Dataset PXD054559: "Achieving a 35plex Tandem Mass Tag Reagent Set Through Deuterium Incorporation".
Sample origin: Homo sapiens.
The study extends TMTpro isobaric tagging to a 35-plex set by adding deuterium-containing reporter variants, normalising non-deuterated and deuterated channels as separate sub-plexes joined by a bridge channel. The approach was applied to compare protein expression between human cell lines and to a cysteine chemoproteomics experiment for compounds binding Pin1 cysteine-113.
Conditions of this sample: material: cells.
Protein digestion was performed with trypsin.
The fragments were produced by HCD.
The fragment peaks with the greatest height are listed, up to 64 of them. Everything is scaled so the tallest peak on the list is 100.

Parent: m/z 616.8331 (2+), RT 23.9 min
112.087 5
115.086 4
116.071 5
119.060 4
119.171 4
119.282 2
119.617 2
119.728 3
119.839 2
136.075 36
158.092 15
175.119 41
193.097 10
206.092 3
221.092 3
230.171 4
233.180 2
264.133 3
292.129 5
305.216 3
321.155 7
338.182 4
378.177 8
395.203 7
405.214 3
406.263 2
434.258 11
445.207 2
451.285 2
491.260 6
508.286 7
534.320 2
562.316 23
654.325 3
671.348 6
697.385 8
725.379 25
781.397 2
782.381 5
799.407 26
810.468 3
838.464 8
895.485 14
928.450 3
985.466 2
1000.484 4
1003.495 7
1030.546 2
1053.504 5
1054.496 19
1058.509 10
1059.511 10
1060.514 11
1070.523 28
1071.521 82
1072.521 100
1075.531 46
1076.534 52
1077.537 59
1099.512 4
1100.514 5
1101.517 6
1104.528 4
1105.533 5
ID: (+304.21)-EQYLGYR
Match confidence: 99%
Lower-ranked matches: none found
Modifications: a TMTpro tag on the N-terminus
Elemental formula: C50[13C]7H86N12[15N]2O16
Precursor mass error: -0.4 ppm
Share of listed intensity explained: 34%
Bond coverage: 6 of 6
Source protein: Nucleoporin p58/p45 (NUP58, Q9BVL2)
Protein positions: 415-421
Neutral mass: 1231.652 Da
Fragment assignments:
112.087 5 R-NH3 immonium
115.086 4 ?
116.071 5 ?
119.060 4 ?
119.171 4 ?
119.282 2 ?
119.617 2 ?
119.728 3 ?
119.839 2 ?
136.075 36 Y immonium
158.092 15 y_1-NH3
175.119 41 y_1
193.097 10 ?
206.092 3 ?
221.092 3 ?
230.171 4 ?
233.180 2 ?
264.133 3 ?
292.129 5 ?
305.216 3 intact tag
321.155 7 y_2-NH3
338.182 4 y_2
378.177 8 y_3-NH3
395.203 7 y_3
405.214 3 internal-QYL
406.263 2 a_1
434.258 11 b_1
445.207 2 ?
451.285 2 ?
491.260 6 y_4-NH3
508.286 7 y_4
534.320 2 a_2
562.316 23 b_2
654.325 3 y_5-NH3
671.348 6 y_5
697.385 8 a_3
725.379 25 b_3
781.397 2 ?
782.381 5 y_6-NH3
799.407 26 y_6
810.468 3 a_4
838.464 8 b_4
895.485 14 b_5
928.450 3 ?
985.466 2 ?
1000.484 4 ?
1003.495 7 ?
1030.546 2 ?
1053.504 5 ?
1054.496 19 ?
1058.509 10 ?
1059.511 10 ?
1060.514 11 ?
1070.523 28 ?
1071.521 82 ?
1072.521 100 ?
1075.531 46 ?
1076.534 52 ?
1077.537 59 ?
1099.512 4 ?
1100.514 5 ?
1101.517 6 ?
1104.528 4 ?
1105.533 5 ?